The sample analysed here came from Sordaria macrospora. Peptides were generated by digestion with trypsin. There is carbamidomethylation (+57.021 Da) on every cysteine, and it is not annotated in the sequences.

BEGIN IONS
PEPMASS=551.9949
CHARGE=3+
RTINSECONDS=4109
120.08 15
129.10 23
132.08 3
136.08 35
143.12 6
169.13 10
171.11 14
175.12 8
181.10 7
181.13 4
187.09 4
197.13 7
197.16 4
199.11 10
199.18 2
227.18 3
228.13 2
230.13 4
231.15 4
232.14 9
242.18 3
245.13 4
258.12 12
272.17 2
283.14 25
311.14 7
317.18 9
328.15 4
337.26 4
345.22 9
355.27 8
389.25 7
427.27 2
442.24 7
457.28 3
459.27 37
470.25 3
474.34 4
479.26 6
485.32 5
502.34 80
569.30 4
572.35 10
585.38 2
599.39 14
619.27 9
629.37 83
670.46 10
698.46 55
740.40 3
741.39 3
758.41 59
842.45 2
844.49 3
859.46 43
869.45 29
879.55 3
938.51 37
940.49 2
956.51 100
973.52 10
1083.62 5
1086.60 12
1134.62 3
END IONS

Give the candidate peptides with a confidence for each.
1. KLLFPVPTEGINLGR - 0.99

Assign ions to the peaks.
y1 175.12, y2 232.14, y3 345.22, y4 459.27, y5 572.35, y6 629.37, y7 758.41, y8 859.46, y9 956.51, b2 242.18, b3 355.27, b4 502.34, b5 599.39, b6 698.46, y4-NH3 442.24, y7-H2O 740.40, y7-NH3 741.39, y9-H2O 938.51, y9-NH3^2 470.25, y11-H2O 1134.62, b3-H2O 337.26, b3-H2O^2 169.13, b4-NH3 485.32, b7-H2O^2 389.25, a4 474.34, internal GI-CO 143.12, internal GI 171.11, internal PT-H2O 181.10, internal PV 197.13, internal PT 199.11, internal LL-CO 199.18, internal LL 227.18, internal IN 228.13, internal FP 245.13, internal PTE 328.15, internal LFPV 457.28

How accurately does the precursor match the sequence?
m/z calculated: 551.9944. Resulting error: +0.9 ppm.